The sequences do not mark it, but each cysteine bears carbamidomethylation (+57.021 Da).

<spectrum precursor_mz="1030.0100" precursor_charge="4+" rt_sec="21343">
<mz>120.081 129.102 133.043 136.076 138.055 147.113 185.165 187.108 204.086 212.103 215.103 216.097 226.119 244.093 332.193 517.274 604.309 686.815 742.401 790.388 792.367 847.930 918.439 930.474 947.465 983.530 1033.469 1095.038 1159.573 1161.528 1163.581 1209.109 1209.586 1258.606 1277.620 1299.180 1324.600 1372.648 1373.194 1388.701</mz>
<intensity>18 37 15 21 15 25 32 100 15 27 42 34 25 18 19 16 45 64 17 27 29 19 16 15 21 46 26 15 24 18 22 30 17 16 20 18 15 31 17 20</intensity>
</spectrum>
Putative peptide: DVSQ(deam)SSISFQIEKLVEGKSQIQTPNPNQDQWSGQNAK
Est. probability: 0.30
Next best: DVSQSSISFQ(deam)IEKLVEGKSQIQTPNPNQDQWSGQNAK, 0.30; DVSQSSISFQIEKLVEGKSQIQTPNPNQDQWSGQNAK as its M+1 isotope, 0.20; DVSQSSISFQIEKLVEGKSQIQ(deam)TPNPNQDQWSGQNAK, 0.05; none of these, 0.15
Source protein: Semenogelin-2 (SEMG2, Q02383)
Position in protein: 488-524
Taxon: Homo sapiens
Marked peaks (best match):
immonium F: 120.081
y1-H2O: 129.102
y1: 147.113
a2: 187.108
internal PN: 212.103
b2: 215.103
internal SQ: 216.097
internal QD: 244.093
y3: 332.193
y5: 517.274
y6: 604.309
y12(2+): 686.815
y7: 790.388
y14(2+): 792.367
y8: 918.439
y9: 1033.469
y10: 1161.528
y23(2+): 1277.620
b25(2+): 1373.194

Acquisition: Sample organism: Homo sapiens. Sample details: material: ejaculated spermatozoa. Proteins were proteolysed with trypsin. The spectra were recorded with HCD fragmentation.